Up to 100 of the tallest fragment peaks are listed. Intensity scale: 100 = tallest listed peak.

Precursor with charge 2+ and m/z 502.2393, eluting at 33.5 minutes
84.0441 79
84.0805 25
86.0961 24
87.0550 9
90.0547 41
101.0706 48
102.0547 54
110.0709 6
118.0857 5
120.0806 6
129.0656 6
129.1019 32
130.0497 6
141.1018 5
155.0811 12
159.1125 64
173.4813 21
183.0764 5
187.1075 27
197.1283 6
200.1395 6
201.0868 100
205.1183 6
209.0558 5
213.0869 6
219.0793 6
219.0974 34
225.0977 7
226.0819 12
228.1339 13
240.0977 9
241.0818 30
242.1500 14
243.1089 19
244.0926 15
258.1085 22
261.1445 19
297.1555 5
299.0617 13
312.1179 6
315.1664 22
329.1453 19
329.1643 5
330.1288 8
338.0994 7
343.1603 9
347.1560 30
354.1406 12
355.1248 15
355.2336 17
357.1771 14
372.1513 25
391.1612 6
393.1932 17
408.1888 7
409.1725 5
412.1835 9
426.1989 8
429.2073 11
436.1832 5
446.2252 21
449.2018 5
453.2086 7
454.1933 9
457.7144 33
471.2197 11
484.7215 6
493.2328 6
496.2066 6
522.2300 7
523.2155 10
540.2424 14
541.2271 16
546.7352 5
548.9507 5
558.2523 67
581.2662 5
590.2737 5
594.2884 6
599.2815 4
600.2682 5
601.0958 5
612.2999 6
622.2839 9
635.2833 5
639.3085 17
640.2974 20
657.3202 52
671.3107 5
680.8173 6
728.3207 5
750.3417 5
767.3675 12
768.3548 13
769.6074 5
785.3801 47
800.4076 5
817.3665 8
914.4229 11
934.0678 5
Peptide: SVQNEVQEA 99%
Modified residues: none
Formula: C40H66N12O18
Calculated monoisotopic mass: 1002.4618 Da
Precursor mass error: +2.2 ppm
Cleavages seen: 7 of 8
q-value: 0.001
Protein match: Nucleoprotein TPR (TPR, P12270)
Protein positions: 1042-1050
Neutral mass: 1002.464 Da
Residues the ladder does not order: S1-V2
Ions assigned: imm E-H2O 84.0441 | imm N 87.0550 | y1 90.0547 | imm Q 101.0706 | imm E 102.0547 | a2 159.1125 | b2 187.1075 | internal VQ-CO 200.1395 | y2-H2O 201.0868 | y2 219.0974 | internal NE-H2O 226.0819 | internal VQ 228.1339 | internal QE-H2O 240.0977 | internal QN 243.1089 | internal NE 244.0926 | internal QE 258.1085 | b3-H2O 297.1555 | b3 315.1664 | y3-H2O 329.1453 | y3-NH3 330.1288 | internal NEV 343.1603 | y3 347.1560 | internal QNE-H2O 354.1406 | internal EVQ 357.1771 | internal QNE 372.1513 | b4-NH3 412.1835 | b4 429.2073 | y4 446.2252 | internal VQNE 471.2197 | precursor-H2O^2 493.2328 | b5-H2O 540.2424 | b5-NH3 541.2271 | b5 558.2523 | b6-H2O 639.3085 | b6-NH3 640.2974 | b6 657.3202 | b7-H2O 767.3675 | b7-NH3 768.3548 | b7 785.3801 | y7 817.3665 | b8 914.4229

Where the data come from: The origin of the sample is Homo sapiens. HLA-I complexes from SK-N-MC/HLA-A*02:01 cells were immunoprecipitated (bb7.2 then w6/32) and acid-eluted. Peptides were fractionated on monolithic C18 RP-HPLC into pools, then analysed label-free on an Orbitrap Fusion. Sample conditions: run type: fraction series; strain: SK-N-MC expressing HLA-A*02:01; material: cells; health: Ewing sarcoma; treatment: interferon gamma; dose: 100 IU/mL; time: 24 h; extract: HLA class I peptides (bb7.2 immunoprecipitation); fraction: 9. No protease step here; the peptides were measured undigested. The instrument in this experiment was Orbitrap Fusion; ions were fragmented by HCD.